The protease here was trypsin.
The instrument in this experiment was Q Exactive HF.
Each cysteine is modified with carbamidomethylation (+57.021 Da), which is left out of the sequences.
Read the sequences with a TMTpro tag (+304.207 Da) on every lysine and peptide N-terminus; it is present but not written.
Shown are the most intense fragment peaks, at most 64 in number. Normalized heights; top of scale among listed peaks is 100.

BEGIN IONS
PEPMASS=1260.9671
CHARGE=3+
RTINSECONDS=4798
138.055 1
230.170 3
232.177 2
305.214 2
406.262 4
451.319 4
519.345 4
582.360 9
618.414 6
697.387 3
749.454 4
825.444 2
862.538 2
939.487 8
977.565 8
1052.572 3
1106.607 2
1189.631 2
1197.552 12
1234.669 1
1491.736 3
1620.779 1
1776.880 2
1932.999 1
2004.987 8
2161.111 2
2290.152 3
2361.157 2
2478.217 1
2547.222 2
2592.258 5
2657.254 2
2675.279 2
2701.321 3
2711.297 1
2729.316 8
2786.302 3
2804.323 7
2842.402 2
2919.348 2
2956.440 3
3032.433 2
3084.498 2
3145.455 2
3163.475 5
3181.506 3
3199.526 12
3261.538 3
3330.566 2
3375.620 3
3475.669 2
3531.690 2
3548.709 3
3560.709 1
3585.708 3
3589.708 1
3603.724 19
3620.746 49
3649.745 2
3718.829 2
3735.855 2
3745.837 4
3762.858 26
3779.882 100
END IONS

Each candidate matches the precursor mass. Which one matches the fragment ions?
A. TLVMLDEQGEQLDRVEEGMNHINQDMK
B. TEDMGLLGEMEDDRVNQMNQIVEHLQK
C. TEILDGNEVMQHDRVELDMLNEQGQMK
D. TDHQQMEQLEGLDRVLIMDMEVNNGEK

Pick A, TLVMLDEQGEQLDRVEEGMNHINQDMK. Matched b and y ion counts: 37 for A, 4 for B, 6 for C and 4 for D.

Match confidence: firm
Identified fragments:
3199.53  b25
582.36  y2
2004.99  y14
939.49  y5
977.57  b6
2729.32  b21
2804.32  y21
618.41  b3
3163.48  y24
2592.26  b20
749.45  b4
519.35  b2
451.32  y1
406.26  b1
3181.51  b25-H2O
2956.44  b23
1052.57  y6
2290.15  b17
3375.62  y26
2786.30  y21-H2O
2701.32  a21
697.39  y3
1491.74  y10
2919.35  y22
1189.63  y7
862.54  b5
2161.11  b16
305.21  whole tag
825.44  y4
3032.43  y23
3330.57  b26
3084.50  b24
1106.61  b7
2842.40  b22
2657.25  y20-H2O
2361.16  y17
2547.22  y19
3145.46  y24-H2O
2675.28  y20
1234.67  b8
1620.78  y11
1933.00  b14
2711.30  b21-H2O
2478.22  b19